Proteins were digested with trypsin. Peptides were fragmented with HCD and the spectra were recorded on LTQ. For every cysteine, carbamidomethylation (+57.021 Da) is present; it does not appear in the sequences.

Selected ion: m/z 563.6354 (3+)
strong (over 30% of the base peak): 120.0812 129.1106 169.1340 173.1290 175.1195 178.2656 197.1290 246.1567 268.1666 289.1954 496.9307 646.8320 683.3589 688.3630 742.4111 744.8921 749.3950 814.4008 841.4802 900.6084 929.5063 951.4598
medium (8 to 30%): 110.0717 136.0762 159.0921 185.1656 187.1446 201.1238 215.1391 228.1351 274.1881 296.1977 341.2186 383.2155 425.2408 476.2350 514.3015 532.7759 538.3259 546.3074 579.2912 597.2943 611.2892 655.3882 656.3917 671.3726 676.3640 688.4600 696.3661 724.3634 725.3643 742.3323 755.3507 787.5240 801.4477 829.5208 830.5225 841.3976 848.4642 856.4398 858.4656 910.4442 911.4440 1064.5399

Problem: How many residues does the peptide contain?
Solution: The peptide is 15 residues long.

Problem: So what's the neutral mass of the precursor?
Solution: 1687.884 Da; that is (m/z − 1.00728) times 3.

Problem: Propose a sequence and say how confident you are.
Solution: SIPVVELHMSNVHAR
P(correct): 0.99
Could also be: none

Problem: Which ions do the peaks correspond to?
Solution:
- imm(H), 110.0717
- a2+, 173.1290
- y1+, 175.1195
- b2+, 201.1238
- y2+, 246.1567
- int PVV, 296.1977
- y3+, 383.2155
- int PVVE, 425.2408
- y8++, 476.2350
- y13+++, 496.9307
- y9++, 532.7759
- int PVVEL, 538.3259
- y10++, 597.2943
- y11++, 646.8320
- y6+, 683.3589
- y12++, 696.3661
- y13++, 744.8921
- y7+, 814.4008
- y8+, 951.4598
- y9+, 1064.5399